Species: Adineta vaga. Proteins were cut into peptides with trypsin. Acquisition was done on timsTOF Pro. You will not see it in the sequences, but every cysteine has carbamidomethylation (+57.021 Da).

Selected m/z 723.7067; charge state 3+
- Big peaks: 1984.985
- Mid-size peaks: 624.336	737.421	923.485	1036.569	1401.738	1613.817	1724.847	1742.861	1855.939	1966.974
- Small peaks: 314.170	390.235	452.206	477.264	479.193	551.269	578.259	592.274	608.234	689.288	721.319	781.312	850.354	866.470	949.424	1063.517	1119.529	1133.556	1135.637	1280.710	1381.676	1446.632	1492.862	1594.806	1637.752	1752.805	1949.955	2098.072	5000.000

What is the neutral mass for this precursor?
2168.098 Da, which is the difference m/z − 1.00728 multiplied by 3.

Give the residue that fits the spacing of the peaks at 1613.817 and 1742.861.
The separation is 129.044, consistent with glutamate (E) at residue mass 129.043.

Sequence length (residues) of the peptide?
It contains 20 residues.

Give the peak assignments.
y4: 390.235
y5 +S: 477.264
y6 +F: 624.336
y7 +L: 737.421
y8 +E: 866.470
y9 +G: 923.485
y10 +L: 1036.569
y11 +V: 1135.637
y13 +HE: 1401.738
y15 +PD: 1613.817
y16 +E: 1742.861
y17 +I: 1855.939
y18 +E: 1984.985
y19 +I: 2098.072
b3 +AIE: 314.170
b10: 1133.556
y16-H2O: 1724.847
y18-H2O: 1966.974
int EPDH: 479.193
int PDHEV: 578.259

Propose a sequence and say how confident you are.
AIEIEPDHEVLGELFSSVGK, secure, 99%

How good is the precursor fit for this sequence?
We calculate m/z 723.7073, so the error is -0.8 ppm.

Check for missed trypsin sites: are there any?
It has none.

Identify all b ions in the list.
b3 and b10.

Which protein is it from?
IPO4/5-like TPR repeats domain-containing protein (XAT740_LOCUS31644, A0A815HM54, Adineta ricciae), residues 761 to 780; number of other genes with the same peptide: 6.